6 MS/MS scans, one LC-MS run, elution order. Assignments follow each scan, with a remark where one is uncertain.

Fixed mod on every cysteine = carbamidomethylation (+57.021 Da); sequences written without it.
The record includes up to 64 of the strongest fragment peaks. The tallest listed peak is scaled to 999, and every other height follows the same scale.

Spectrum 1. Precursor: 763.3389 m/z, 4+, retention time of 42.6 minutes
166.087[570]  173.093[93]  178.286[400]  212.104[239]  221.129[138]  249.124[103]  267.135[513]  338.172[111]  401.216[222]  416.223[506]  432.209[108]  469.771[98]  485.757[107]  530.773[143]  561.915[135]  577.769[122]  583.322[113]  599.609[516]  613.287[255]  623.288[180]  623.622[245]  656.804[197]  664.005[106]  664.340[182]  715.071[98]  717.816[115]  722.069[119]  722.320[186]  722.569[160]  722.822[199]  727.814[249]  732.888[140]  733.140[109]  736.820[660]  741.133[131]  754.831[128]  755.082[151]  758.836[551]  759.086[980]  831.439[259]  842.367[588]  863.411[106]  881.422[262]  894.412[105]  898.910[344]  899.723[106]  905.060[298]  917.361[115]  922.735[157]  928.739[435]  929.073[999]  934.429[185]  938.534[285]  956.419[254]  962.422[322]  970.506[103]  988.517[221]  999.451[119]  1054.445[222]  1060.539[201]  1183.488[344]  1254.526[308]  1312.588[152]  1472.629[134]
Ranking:
1. KNGLHSVCEEASCPNLAECFNHGTATF, probability 90%
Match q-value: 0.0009; Protein match: Lipoyl synthase (lipA, P60718)
Fragment assignments: 166.087 y1, 267.135 y2, 338.172 y3, 894.412 y8, 1054.445 y9, 1183.488 y10, 1254.526 y11, 577.769 b10(2+), 613.287 b11(2+), 1312.588 b12, 656.804 b12(2+), 1472.629 b13, 736.820 b13(2+), 842.367 b15(2+), 561.915 b15(3+), 898.910 b16(2+), 599.609 b16(3+), 934.429 b17(2+), 623.288 b17(3+), 905.060 b24(3+), 928.739 b25(3+), 962.422 b26(3+), 249.124 y2-H2O, 727.814 b13-H2O(2+), 758.836 parent-H2O(4+), 759.086 parent-NH3(4+), 173.093 internal TA, 212.104 internal PN, 623.622 b17(3+)+i, 929.073 b25(3+)+i

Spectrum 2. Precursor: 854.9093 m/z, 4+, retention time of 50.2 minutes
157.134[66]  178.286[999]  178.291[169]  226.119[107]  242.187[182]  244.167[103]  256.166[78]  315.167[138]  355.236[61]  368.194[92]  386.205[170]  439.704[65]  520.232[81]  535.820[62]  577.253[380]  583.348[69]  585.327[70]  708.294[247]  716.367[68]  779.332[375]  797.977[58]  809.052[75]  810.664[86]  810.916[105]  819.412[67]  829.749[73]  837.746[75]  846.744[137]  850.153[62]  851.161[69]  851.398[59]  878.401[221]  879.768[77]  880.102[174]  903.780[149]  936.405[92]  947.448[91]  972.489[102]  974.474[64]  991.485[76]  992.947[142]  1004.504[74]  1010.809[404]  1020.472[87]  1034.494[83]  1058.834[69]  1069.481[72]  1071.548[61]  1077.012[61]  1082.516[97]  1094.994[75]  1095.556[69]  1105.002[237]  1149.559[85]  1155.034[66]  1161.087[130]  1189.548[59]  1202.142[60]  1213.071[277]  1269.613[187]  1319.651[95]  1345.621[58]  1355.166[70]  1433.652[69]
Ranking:
1. ATAAAPDKPLYQGFIN(deam)GHEPCGQIVAMGQGCR as its M+1 isotope, probability 90%
Protein match: Uncharacterized zinc-type alcohol dehydrogenase-like protein YphC (yphC, P77360)
Fragment assignments: 520.232 y4, 577.253 y5, 708.294 y6, 779.332 y7, 878.401 y8, 439.704 y8(2+), 991.485 y9, 1433.652 y13, 936.405 y17(2+), 992.947 y18(2+), 1094.994 y20(2+), 1345.621 y24(2+), 1010.809 y27(3+), 1034.494 y28(3+), 315.167 b4, 386.205 b5, 716.367 b14(2+), 1213.071 b23(2+), 809.052 b23(3+), 1269.613 b24(2+), 846.744 b24(3+), 879.768 b25(3+), 226.119 b3-H2O, 368.194 b5-H2O, 850.153 parent-H2O(4+), 880.102 b25(3+)+i

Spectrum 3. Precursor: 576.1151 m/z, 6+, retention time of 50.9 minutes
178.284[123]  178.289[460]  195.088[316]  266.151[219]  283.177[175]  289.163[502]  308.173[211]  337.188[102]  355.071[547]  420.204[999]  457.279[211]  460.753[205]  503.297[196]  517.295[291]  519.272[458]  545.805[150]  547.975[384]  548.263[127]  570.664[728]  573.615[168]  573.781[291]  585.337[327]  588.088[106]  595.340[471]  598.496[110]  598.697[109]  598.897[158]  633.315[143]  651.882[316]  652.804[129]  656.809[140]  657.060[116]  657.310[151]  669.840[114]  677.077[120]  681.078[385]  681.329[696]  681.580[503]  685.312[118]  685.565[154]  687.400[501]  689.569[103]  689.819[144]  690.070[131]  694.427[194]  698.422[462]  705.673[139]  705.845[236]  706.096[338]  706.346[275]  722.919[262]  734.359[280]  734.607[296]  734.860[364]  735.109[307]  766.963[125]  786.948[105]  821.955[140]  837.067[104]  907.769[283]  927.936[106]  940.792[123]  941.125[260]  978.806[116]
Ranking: no reliable match

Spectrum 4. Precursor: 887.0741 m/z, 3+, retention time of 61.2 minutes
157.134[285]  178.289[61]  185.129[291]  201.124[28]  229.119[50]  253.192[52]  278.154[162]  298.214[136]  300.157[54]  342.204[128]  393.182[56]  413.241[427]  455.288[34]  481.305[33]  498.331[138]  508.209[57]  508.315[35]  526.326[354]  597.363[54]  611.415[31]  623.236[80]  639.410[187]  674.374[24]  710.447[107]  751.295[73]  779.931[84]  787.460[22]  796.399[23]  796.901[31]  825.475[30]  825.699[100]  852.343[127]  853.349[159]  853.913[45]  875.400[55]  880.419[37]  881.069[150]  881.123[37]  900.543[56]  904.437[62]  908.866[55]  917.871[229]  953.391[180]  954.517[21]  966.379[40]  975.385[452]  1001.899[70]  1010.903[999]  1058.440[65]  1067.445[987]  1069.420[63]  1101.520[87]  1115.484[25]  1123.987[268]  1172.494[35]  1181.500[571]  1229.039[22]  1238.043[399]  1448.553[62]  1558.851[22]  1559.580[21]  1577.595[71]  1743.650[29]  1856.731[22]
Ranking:
1. ALLDILADEKEN(-nh3)GPEDTTQDDDMK, probability 70%
Fragment assignments: 278.154 y2, 393.182 y3, 508.209 y4, 623.236 y5, 751.295 y6, 852.343 y7, 953.391 y8, 1448.553 y13, 1577.595 y14, 853.349 y15(2+), 917.871 y16(2+), 975.385 y17(2+), 1010.903 y18(2+), 1067.445 y19(2+), 1123.987 y20(2+), 1181.500 y21(2+), 1238.043 y22(2+), 825.699 y22(3+), 185.129 b2, 298.214 b3, 413.241 b4, 526.326 b5, 639.410 b6, 710.447 b7, 825.475 b8, 954.517 b9, 796.399 b15(2+), 853.913 b16(2+), 904.437 b17(2+), 1559.580 y14-H2O, 908.866 y16-H2O(2+), 966.379 y17-H2O(2+), 1001.899 y18-H2O(2+), 1058.440 y19-H2O(2+), 1115.484 y20-NH3(2+), 1172.494 y21-H2O(2+), 1229.039 y22-H2O(2+), 508.315 b5-H2O, 157.134 a2, 498.331 a5, 611.415 a6, 881.069 parent-H2O(3+), 201.124 internal LD-CO, 229.119 internal LD, 300.157 internal LAD, 342.204 internal LLD, 455.288 internal LLDI, 796.901 b15(2+)+i

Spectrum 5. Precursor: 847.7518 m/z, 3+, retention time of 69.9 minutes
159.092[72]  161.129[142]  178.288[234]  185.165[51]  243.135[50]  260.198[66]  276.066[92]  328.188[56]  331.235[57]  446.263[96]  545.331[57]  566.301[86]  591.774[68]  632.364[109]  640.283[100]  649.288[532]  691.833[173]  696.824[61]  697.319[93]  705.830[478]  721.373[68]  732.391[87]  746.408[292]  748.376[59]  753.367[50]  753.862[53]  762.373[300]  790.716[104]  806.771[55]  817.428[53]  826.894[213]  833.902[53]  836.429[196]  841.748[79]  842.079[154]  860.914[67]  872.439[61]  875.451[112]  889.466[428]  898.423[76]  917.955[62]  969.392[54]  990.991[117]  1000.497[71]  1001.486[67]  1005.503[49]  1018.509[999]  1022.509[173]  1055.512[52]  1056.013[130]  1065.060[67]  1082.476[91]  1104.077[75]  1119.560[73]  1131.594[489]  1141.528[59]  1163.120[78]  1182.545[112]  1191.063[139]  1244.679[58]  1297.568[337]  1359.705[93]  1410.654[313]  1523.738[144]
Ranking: no confident match

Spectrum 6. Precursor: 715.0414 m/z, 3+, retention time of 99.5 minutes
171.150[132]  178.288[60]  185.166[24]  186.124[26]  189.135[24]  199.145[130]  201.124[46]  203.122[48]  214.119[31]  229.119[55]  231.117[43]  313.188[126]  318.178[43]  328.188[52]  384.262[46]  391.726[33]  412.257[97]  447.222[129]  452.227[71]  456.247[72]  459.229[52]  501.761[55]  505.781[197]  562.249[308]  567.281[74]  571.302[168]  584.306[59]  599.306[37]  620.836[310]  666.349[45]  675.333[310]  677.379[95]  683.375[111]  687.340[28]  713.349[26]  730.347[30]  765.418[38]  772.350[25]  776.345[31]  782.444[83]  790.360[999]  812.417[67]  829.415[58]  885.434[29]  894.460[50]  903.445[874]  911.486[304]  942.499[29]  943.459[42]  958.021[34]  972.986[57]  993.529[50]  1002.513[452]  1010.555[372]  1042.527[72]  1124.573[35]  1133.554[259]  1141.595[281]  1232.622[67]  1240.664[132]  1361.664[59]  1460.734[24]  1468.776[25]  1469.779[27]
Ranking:
1. VVNVGDVVEVMVLDIDEE(me)R, probability 55%
2. VVNVGDVVEVMVLDIDEER(me), probability 30%
Protein match: Small ribosomal subunit protein bS1 (rpsA, P0AG69)
Fragment assignments (first sequence): 318.178 y2, 447.222 y3, 562.249 y4, 675.333 y5, 790.360 y6, 903.445 y7, 452.227 y7(2+), 1002.513 y8, 501.761 y8(2+), 1133.554 y9, 567.281 y9(2+), 1232.622 y10, 1361.664 y11, 1460.734 y12, 972.986 y17(2+), 199.145 b2, 313.188 b3, 412.257 b4, 584.306 b6, 683.375 b7, 782.444 b8, 911.486 b9, 1010.555 b10, 1141.595 b11, 1240.664 b12, 1468.776 b14, 772.350 y6-H2O, 885.434 y7-H2O, 666.349 b7-NH3, 765.418 b8-NH3, 894.460 b9-NH3, 993.529 b10-NH3, 1124.573 b11-NH3, 171.150 a2, 384.262 a4, 186.124 internal VN-CO, 201.124 internal VE-CO, 203.122 internal VM-CO, 214.119 internal VN, 229.119 internal VE, 231.117 internal VM, 328.188 internal VVE, 459.229 internal VEVM, 1469.779 b14+i

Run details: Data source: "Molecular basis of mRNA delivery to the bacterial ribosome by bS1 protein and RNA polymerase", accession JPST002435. The sample comes from Escherichia coli. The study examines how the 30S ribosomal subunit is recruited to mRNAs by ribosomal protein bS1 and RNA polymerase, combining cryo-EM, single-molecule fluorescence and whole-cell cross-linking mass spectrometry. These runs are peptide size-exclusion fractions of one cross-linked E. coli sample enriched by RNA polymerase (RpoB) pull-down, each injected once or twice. Digest: trypsin. MS instrument: Orbitrap Fusion Lumos | fragmentation: HCD.